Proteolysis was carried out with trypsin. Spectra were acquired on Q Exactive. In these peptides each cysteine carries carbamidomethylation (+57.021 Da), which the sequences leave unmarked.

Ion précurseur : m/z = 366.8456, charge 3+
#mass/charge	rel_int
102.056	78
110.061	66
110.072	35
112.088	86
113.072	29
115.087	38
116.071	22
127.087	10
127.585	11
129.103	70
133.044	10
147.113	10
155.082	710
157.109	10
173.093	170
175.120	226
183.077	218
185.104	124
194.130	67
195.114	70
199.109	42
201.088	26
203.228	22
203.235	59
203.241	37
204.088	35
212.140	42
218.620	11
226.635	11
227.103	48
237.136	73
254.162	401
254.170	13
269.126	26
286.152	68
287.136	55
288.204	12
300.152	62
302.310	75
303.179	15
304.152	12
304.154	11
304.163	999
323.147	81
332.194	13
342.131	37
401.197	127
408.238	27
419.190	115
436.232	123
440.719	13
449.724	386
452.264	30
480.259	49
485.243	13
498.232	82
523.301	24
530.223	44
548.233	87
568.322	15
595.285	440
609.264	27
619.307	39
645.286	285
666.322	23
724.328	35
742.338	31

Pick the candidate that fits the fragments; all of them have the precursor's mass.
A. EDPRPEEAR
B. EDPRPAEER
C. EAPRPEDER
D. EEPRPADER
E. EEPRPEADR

EAPRPEDER, labeled C.

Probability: 99%
Peak annotations: 102.056 is a1, 112.088 is immonium R-NH3, 157.109 is y1-H2O, 173.093 is a2, 175.120 is y1, 183.077 is b2-H2O, 199.109 is internal-PE-CO, 201.088 is b2, 218.620 is b4-H2O++, 227.103 is internal-PE, 254.162 is internal-PR, 286.152 is y2-H2O, 287.136 is y2-NH3, 300.152 is y7+++, 304.163 is y2, 323.147 is y5++, 342.131 is internal-PED, 401.197 is y6++, 419.190 is y3, 436.232 is b4-H2O, 440.719 is y7-H2O++, 449.724 is y7++, 480.259 is internal-PRPE, 485.243 is y8++, 498.232 is internal-RPED, 530.223 is y4-H2O, 548.233 is y4, 595.285 is internal-PRPED, 645.286 is y5, 724.328 is internal-PRPEDE